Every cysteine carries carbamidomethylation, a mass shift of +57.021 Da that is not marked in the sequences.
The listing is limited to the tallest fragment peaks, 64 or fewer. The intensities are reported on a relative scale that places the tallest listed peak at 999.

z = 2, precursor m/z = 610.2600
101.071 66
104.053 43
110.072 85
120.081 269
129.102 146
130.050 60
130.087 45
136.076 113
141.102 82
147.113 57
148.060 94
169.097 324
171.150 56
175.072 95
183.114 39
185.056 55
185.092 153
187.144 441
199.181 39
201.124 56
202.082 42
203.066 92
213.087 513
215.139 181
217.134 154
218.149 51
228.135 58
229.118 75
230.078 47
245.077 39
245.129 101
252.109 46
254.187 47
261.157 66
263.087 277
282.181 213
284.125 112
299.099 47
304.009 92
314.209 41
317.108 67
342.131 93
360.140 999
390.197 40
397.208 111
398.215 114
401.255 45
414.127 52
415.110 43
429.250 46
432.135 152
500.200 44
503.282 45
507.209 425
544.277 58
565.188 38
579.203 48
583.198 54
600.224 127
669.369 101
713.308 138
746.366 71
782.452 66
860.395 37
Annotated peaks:
m/z 148.060: y1
m/z 263.087: y2
m/z 360.140: y3
m/z 507.209: y4
m/z 203.066: b2
m/z 317.108: b3
m/z 432.135: b4
m/z 600.224: b6
m/z 713.308: b7
m/z 130.050: y1-H2O
m/z 245.077: y2-H2O
m/z 342.131: y3-H2O
m/z 185.056: b2-H2O
m/z 299.099: b3-H2O
m/z 414.127: b4-H2O
m/z 415.110: b4-NH3
m/z 583.198: b6-NH3
m/z 175.072: a2
m/z 141.102: int(PA-CO)
m/z 169.097: int(PA)
m/z 185.092: int(DP-CO)
m/z 202.082: int(SN)
m/z 213.087: int(DP)
m/z 217.134: int(FP-CO)
m/z 230.078: int(ND)
m/z 245.129: int(FP)
m/z 282.181: int(PAI)
m/z 284.125: int(DPA)
m/z 397.208: int(DPAI)
m/z 429.250: int(PAIF)
m/z 120.081: imm F
Match: DSNDPAIFPDE, probability 0.99
Calculated mass: 1218.5041 Da
Precursor error: +1.1 ppm
Explained intensity: 67%
Bond coverage: 8 of 10
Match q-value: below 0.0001
Protein's organism: Helicobacter cinaedi
Observed mass: 1218.505 Da
Probably co-isolated: TLVVQNYNILSAIHNK, 3+, precursor 609.68. Ions: y1 147.113, b2 215.139, y2 261.157, b3 314.209, y3 398.215, y6 669.369, y7 782.452

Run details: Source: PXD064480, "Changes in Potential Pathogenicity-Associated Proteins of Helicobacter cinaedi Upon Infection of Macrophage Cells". The sample analysed here came from Helicobacter cinaedi CCUG 18818 = ATCC BAA-847. Protein digestion was performed with trypsin. Instrument | Q Exactive HF.